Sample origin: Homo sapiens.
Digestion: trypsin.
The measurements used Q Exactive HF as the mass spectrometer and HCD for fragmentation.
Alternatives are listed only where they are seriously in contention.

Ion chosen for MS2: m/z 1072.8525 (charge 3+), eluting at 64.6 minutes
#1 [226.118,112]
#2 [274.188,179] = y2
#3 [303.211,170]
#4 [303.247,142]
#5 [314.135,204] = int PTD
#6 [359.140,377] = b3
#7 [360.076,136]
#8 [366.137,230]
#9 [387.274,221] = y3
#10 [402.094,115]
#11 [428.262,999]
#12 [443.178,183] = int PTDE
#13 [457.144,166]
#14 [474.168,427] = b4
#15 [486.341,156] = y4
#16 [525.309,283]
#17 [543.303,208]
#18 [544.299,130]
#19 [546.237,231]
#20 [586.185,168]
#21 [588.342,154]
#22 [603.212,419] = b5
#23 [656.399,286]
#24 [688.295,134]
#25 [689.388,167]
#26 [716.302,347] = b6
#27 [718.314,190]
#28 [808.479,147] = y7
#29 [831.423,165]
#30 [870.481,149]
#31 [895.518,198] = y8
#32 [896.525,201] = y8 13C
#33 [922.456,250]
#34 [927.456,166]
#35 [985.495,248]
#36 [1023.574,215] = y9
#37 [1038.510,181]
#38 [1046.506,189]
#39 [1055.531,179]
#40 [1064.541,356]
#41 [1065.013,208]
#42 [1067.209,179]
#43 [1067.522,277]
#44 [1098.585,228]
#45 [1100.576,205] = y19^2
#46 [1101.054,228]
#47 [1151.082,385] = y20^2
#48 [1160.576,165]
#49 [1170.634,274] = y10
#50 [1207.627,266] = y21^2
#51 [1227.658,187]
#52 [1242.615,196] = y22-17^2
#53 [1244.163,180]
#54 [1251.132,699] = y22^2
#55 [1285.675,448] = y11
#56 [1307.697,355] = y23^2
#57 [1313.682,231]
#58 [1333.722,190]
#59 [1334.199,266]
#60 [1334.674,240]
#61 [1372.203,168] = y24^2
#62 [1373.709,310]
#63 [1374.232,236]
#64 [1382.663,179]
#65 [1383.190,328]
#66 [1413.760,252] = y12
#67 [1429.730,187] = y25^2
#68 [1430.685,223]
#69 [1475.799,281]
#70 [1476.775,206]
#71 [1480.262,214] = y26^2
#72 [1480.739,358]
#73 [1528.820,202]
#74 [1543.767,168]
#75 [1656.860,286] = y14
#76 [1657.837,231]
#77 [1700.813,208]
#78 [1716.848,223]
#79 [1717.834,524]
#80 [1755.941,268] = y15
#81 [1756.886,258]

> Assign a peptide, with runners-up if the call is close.
C[Carbamidomethyl]PTDELSLTNC[Carbamidomethyl]AVVNEKDFQSGQHVIVR
Confidence: 0.99